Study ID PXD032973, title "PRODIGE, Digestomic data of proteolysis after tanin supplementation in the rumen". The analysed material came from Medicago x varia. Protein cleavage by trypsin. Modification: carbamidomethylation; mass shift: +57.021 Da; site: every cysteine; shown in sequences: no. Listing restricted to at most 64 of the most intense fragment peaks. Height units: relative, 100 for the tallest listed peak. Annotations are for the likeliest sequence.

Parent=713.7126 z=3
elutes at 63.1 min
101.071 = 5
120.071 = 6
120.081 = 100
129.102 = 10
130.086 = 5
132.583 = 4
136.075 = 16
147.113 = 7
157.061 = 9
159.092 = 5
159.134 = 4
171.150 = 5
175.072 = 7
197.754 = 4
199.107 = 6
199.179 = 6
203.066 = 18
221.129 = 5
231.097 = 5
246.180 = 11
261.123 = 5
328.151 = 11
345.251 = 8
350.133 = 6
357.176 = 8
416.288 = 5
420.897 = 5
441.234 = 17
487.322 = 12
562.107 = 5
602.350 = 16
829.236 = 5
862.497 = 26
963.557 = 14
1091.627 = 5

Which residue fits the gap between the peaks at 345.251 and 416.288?
The interval measures 71.037 and matches alanine (A), residue mass 71.037.

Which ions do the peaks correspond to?
147.113,y1
246.180,y2
345.251,y3
416.288,y4
487.322,y5
602.350,y6
862.497,y8
963.557,y9
203.066,b2
350.133,b3
129.102,y1-H2O
130.086,y1-NH3
175.072,a2
199.107,int(PT)
231.097,int(TE)
328.151,int(PTE)
357.176,int(DAAV)
441.234,int(PTEL)
120.081,imm F

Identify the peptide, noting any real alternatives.
SDFPTELITATTFIDAAVVK (confidence 99%)

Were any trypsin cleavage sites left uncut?
Missed sites: 0.

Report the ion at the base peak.
The ion at m/z 120.081 is imm F, corresponding to the immonium ion of phenylalanine.

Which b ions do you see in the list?
b2 and b3.